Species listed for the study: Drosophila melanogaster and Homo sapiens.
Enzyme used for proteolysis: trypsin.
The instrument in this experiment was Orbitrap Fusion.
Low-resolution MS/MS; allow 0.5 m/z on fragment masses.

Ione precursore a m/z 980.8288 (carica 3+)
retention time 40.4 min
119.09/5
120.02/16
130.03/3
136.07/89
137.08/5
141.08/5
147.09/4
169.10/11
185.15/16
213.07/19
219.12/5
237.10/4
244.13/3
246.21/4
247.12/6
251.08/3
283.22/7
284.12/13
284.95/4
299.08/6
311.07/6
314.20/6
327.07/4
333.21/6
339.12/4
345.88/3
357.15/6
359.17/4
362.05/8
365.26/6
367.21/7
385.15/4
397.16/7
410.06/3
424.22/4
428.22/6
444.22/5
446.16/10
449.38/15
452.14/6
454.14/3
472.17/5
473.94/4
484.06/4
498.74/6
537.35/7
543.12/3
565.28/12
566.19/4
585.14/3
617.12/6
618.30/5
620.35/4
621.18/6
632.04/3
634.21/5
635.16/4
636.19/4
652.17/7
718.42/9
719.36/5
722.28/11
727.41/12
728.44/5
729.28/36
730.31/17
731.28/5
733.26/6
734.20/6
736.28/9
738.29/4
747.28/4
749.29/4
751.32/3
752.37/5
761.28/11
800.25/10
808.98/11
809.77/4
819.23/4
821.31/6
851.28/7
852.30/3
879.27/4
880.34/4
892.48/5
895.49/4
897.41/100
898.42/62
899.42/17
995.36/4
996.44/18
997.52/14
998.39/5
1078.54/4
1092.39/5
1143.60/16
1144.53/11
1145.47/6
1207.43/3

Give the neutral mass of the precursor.
2939.465 Da, the result of (m/z minus 1.00728) times 3.

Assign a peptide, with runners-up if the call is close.
IVTASYTDLQDYTYYFVPAPWLSVK [99%]

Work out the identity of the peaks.
147.09	y1 +K
446.16	y4 +LSV
729.28	y6 +PW
800.25	y7 +A
897.41	y8 +P
449.38	y8(2+)
996.44	y9 +V
1143.60	y10 +F
213.07	b2 +IV
314.20	b3 +T
385.15	b4 +A
472.17	b5 +S
736.28	b7 +YT
851.28	b8 +D
1092.39	b10 +LQ
1207.43	b11 +D
428.22	y4-H2O
454.14	b5-H2O
727.41	b13-H2O(2+)
808.98	b14-H2O(2+)
185.15	a2
120.02	immonium F
136.07	immonium Y
730.31	y6 M+1
852.30	b8 M+1
898.42	y8 M+1
997.52	y9 M+1
1144.53	y10 M+1

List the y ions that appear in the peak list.
y1, y4, y6, y7, y8, y9 and y10.

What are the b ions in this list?
b2, b3, b4, b5, b7, b8, b10 and b11.